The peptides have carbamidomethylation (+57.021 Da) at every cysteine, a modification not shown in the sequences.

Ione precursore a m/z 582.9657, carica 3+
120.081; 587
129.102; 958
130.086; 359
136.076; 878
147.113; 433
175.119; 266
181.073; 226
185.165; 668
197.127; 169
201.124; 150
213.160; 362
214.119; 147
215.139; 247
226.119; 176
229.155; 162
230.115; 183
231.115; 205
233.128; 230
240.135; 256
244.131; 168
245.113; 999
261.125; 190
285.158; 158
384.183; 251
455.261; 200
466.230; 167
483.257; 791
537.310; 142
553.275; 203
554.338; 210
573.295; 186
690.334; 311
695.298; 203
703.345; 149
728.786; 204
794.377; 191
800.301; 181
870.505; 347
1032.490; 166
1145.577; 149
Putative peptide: VLEPYLDNIHYSQR, firm
PTMs: none | Chemical formula: C79H119N21O24 | Theoretical neutral mass: 1745.8737 Da | Intensity explained: 27% | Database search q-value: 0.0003 | Neutral mass: 1745.875 Da | Residues whose order the peaks leave open: V1-L2, P4-Y5, D7-I9, Y11-Q13
Ions assigned: 136.076 [Y immonium]; 175.119 [y1]; 185.165 [a2]; 213.160 [b2]; 553.275 [y4]; 573.295 [y9 2+]; 690.334 [y5]; 703.345 [y11 2+]; 1032.490 [y8]; 1145.577 [y9]

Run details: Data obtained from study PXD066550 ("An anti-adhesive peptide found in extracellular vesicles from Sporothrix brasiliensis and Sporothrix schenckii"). Source organism: Sporothrix sp. enzyme=trypsin. Acquisition: HCD on Orbitrap Exploris 480.